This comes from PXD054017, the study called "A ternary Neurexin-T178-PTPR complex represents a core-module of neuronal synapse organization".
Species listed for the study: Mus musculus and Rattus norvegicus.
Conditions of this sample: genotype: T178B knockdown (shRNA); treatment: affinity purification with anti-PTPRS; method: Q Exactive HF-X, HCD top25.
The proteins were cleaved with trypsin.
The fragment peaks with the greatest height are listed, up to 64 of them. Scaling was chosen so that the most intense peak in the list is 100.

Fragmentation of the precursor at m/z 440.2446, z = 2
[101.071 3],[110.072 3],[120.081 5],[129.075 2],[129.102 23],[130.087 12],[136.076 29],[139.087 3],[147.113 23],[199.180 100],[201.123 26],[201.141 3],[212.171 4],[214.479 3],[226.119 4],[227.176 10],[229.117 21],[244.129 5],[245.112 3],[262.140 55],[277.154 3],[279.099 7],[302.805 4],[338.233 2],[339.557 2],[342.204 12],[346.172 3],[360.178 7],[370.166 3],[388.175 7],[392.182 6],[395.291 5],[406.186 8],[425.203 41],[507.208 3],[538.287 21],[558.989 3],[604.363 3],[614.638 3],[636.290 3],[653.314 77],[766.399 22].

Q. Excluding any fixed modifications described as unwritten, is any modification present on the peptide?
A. None to report.

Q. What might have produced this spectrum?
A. LLDLYDK
Assignment confidence: confident, 99%

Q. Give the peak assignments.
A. 129.102 is y1-H2O; 130.087 is y1-NH3; 136.076 is imm. Y; 147.113 is y1; 199.180 is a2; 201.123 is internal LD-CO; 227.176 is b2; 229.117 is internal LD; 244.129 is y2-H2O; 245.112 is y2-NH3; 262.140 is y2; 277.154 is internal LY; 279.099 is internal YD; 342.204 is b3; 392.182 is internal DLY; 425.203 is y3; 507.208 is internal DLYD; 538.287 is y4; 636.290 is y5-NH3; 653.314 is y5; 766.399 is y6

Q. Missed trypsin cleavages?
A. Count: 0.

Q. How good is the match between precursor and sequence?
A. The m/z should be 440.2447 in theory, so the error is -0.3 ppm.

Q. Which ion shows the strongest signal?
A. Ion: a2. m/z: 199.180. Corresponds to the first 2 residues (LL), charge 1+, minus CO.

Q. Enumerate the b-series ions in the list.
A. b2 and b3.